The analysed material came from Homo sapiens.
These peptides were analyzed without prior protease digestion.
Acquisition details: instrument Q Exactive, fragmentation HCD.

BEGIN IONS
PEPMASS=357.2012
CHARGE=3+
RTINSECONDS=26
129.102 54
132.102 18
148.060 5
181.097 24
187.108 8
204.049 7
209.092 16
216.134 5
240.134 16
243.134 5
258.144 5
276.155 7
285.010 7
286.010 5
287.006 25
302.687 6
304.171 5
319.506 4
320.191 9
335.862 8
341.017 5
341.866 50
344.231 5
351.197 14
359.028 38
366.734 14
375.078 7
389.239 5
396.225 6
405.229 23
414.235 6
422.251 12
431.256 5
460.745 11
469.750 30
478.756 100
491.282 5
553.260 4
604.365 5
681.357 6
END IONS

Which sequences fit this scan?
(-17.03)-QPEKSKKEL, probability 99%

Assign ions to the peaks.
b8²⁺ (469.750), a2 (181.097), b7²⁺ (405.229), y1 (132.102), b2 (209.092), p-H2O³⁺ (351.197), y6²⁺ (366.734), y7-H2O²⁺ (422.251), b8-H2O²⁺ (460.745), y8³⁺ (320.191), b6 (681.357), y5²⁺ (302.687), b7-H2O²⁺ (396.225), int. KSK (344.231), y3 (389.239), y2-H2O (243.134), y5 (604.365), y7²⁺ (431.256), b5 (553.260)